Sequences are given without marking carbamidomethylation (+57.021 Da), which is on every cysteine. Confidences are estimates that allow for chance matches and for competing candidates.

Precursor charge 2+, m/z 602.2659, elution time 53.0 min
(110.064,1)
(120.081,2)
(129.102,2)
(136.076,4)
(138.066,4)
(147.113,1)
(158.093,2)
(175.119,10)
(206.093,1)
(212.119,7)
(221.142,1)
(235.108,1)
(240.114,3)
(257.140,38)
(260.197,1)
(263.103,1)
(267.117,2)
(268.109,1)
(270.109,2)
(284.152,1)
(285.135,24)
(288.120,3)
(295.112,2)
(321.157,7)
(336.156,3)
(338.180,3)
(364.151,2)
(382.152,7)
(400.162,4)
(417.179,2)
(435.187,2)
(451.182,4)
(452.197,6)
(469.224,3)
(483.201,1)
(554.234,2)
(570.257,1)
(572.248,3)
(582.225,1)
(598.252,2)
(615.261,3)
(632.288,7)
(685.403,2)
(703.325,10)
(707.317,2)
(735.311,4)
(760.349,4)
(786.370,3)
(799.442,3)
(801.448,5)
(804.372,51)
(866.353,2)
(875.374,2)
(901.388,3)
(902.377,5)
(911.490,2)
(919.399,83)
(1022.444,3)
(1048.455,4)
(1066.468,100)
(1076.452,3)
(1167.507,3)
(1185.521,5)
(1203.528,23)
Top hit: HFDTAYMYR
Confidence: 99%
Alternative assignments: nothing close
PTMs: none
Elemental formula: C55H74N14O15S
Calculated monoisotopic mass: 1202.5179 Da
Explained intensity: 87%
Bond coverage: 8 of 8
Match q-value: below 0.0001
Peak identities: imm. F at 120.081, imm. Y at 136.076, y1-NH3 at 158.093, y1 at 175.119, internal AY at 235.108, a2 at 257.140, internal FD at 263.103, internal YM-CO at 267.117, internal DTA-H2O at 270.109, b2 at 285.135, internal DTA at 288.120, internal YM at 295.112, y2-NH3 at 321.157, internal TAY at 336.156, y2 at 338.180, internal FDT at 364.151, b3-H2O at 382.152, b3 at 400.162, internal FDTA at 435.187, internal DTAY at 451.182, y3-NH3 at 452.197, y3 at 469.224, b4-H2O at 483.201, b5-H2O at 554.234, b5 at 572.248, y4-NH3 at 615.261, y4 at 632.288, y5 at 703.325, a6 at 707.317, b6 at 735.311, y6 at 804.372, b7 at 866.353, y7-H2O at 901.388, y7-NH3 at 902.377, y7 at 919.399, y8-H2O at 1048.455, y8 at 1066.468, precursor at 1203.528

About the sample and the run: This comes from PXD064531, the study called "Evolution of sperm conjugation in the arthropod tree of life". Experimental condition: organism: Cuerna striata; material: spermatostyles (pooled from several males); extract: SDS-PAGE gel slice, in-gel tryptic digest; fraction: gel slice 3. The proteins had been digested by trypsin. Run on Orbitrap Fusion Lumos.